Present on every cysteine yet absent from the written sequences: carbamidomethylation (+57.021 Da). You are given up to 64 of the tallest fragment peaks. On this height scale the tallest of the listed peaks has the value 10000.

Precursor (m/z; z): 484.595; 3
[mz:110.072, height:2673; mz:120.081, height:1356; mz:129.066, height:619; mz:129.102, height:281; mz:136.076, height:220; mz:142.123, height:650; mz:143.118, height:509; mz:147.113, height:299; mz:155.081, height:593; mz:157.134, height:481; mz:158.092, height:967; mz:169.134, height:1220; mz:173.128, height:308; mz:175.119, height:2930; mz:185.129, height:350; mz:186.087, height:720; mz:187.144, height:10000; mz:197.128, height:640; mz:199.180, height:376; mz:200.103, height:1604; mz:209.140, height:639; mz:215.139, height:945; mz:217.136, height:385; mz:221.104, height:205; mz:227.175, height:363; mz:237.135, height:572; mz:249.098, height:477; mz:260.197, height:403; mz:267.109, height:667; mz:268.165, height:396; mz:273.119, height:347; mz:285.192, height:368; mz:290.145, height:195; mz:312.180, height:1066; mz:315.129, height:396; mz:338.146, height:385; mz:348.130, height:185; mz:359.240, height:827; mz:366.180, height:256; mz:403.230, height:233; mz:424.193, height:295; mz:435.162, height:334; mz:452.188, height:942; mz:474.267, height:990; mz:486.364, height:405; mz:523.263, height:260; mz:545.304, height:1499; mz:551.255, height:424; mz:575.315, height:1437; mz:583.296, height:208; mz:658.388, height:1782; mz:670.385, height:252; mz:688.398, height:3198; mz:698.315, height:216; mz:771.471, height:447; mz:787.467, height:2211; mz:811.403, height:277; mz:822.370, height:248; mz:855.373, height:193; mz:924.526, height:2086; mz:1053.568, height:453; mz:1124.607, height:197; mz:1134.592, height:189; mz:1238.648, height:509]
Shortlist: {"IMTVPVIDGVDHR": "60%", "ITMVPVIDGVDHR": "5%", "other": "35%"}
Peak annotations (top candidate):
110.072  immonium H
158.092  y1-NH3+
175.119  y1+
217.136  a2+
312.180  y2+
583.296  y5+
698.315  y6+
811.403  y7+

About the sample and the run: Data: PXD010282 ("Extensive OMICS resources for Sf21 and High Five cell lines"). Species listed for the study: Spodoptera frugiperda and Trichoplusia ni. Sample conditions: strain: Sf21; material: cells; extract: tryptic peptides, high pH reversed-phase prefractionated; method: MaxQuant Andromeda peak list, HCD FTMS. Protein digestion was performed with trypsin. Multiply charged fragments may be listed at their singly charged m/z, since the data were charge-deconvoluted.